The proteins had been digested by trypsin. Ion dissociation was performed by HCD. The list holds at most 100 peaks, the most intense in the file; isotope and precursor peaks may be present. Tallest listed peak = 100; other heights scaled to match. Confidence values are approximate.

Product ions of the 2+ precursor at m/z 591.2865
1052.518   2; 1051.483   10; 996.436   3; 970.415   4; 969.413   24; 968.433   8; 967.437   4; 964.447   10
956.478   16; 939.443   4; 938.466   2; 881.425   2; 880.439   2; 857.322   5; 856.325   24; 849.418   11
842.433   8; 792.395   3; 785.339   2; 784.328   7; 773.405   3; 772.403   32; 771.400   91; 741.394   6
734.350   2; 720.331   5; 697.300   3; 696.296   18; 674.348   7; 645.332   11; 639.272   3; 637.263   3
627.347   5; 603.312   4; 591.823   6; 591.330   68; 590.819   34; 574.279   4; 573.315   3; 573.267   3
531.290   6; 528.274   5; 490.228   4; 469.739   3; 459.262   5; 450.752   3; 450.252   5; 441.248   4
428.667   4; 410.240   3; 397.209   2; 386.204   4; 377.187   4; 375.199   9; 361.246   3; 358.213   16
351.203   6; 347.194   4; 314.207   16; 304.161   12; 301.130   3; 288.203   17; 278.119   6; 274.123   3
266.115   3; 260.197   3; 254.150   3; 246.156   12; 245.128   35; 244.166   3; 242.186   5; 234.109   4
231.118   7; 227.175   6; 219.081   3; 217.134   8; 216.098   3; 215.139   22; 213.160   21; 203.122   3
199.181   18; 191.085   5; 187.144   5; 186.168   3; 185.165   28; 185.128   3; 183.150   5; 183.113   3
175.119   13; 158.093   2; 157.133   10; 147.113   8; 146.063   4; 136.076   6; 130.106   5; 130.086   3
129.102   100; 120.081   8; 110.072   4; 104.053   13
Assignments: {"175.119": "y1", "304.161": "y2", "639.272": "y5", "696.296": "y6", "856.325": "y7", "428.667": "y7++", "969.413": "y8", "213.160": "b2", "158.093": "y1-NH3", "185.165": "a2", "136.076": "imm(Y)", "186.168": "a2 isotope", "697.300": "y6 isotope", "857.322": "y7 isotope", "970.415": "y8 isotope"}
Rank 1: LVIC[Carbamidomethyl]GGYDER
Chance of being right: 0.99
Modifications: carbamidomethylation on C4
Calculated monoisotopic mass: 1180.5547 Da
Precursor mass error: +3.2 ppm
Explained intensity: 17%
Neutral mass: 1180.558 Da